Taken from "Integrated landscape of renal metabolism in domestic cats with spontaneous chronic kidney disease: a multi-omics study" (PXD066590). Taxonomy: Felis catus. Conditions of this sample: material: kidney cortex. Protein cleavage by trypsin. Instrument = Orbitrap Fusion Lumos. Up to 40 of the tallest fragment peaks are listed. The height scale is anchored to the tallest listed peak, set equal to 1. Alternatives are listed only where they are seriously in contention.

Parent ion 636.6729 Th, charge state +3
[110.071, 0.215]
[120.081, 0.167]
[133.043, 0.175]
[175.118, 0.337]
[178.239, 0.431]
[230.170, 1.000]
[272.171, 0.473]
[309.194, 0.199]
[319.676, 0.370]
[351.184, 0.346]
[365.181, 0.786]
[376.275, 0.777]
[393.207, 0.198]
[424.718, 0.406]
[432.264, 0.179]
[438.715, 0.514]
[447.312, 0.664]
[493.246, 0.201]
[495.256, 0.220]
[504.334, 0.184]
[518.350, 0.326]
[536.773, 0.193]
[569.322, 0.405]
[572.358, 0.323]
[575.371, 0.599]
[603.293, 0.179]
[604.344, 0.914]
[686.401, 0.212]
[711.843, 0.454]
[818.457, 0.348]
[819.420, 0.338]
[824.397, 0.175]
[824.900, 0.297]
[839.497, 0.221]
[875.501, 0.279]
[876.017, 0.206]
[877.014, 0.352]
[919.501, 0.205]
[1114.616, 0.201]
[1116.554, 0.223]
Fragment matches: y1 = 376.275 | y2 = 447.312 | y3 = 518.350 | y4 = 575.371 | y6 = 818.457 | y7 = 919.501 | b2 = 432.264 | b3 = 569.322 | b4^2 = 365.181 | b5^2 = 438.715 | b6^2 = 495.256 | b8^2 = 603.293 | y5-NH3 = 686.401 | b7-H2O^2 = 536.773 | H immonium = 110.071 | F immonium = 120.081 | C(cam) immonium = 133.043 | tag ion = 230.170
Rank 1: [TMT6plex]-TTHC[Carbamidomethyl]FLTDQGAAK[TMT6plex]
Chance of being right: 99%
Modified residues: a TMT 6/10/11-plex tag on the N-terminus, carbamidomethylation on C4 and a TMT 6/10/11-plex tag on K13 | Molecular formula: C77[13C]8H136N20[15N]2O25S | Calculated mass: 1906.9977 Da | Precursor mass error: -0.4 ppm | Cleavages seen: 11 of 12 | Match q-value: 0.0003 | Observed mass: 1906.997 Da